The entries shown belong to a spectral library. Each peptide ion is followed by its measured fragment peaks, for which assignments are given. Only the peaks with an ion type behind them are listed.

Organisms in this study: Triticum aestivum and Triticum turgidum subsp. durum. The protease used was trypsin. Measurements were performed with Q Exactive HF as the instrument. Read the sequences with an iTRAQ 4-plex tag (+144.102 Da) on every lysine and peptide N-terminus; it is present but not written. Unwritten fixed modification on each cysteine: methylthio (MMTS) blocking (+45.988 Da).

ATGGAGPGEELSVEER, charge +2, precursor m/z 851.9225
145.109 304 cleaved tag
175.118 415 y1
188.152 548 a1
216.146 378 b1
304.159 473 y2
431.238 758 b4
502.272 968 b5
559.300 479 b6
843.419 333 prec-NH3(2+)
861.426 359 y7
1144.549 999 y10
1201.567 799 y11
1386.662 621 y14
1487.700 573 y15
Conf.: almost certain

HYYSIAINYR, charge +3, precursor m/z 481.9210
110.071 264 imm(H)
136.075 999 imm(Y)
145.109 556 cleaved tag
175.119 502 y1
282.167 155 b1
339.161 99 b4-H2O(2+)
435.192 100 y3-NH3
445.232 197 b2
452.224 356 y3
565.309 418 y4
608.291 114 b3
636.345 944 y5
677.313 582 b4-H2O
695.330 233 b4
749.432 117 y6
818.449 963 y7-H2O
Conf.: almost certain

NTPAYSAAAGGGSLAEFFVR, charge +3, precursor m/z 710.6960
120.081 227 imm(F)
136.076 436 imm(Y)
145.109 210 cleaved tag
175.119 267 y1
360.197 143 b2
528.285 285 b4
568.324 179 y4
691.344 289 b5
697.367 142 y5
760.371 395 b6-H2O
761.365 243 b6-NH3
768.402 508 y6
778.390 179 b6
831.412 775 b7-H2O
849.420 193 b7
881.484 291 y7
920.456 214 b8
968.513 221 y8
1025.533 497 y9
1082.553 236 y10
1139.579 999 y11
Conf.: almost certain

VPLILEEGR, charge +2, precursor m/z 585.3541
145.109 258 cleaved tag
158.092 13 y1-NH3
175.119 26 y1
183.149 49 int(PL-CO)
211.143 69 int(PL)
216.183 101 a1
227.175 12 int(LI)
232.139 53 y2
244.177 76 b1
324.227 47 int(PLI)
361.182 38 y3
437.310 14 int(PLIL)
454.314 18 b3
490.224 16 y4
566.354 11 int(PLILE)
603.308 55 y5
716.392 91 y6
829.474 59 y7
909.507 24 y8-NH3
926.527 999 y8
Conf.: almost certain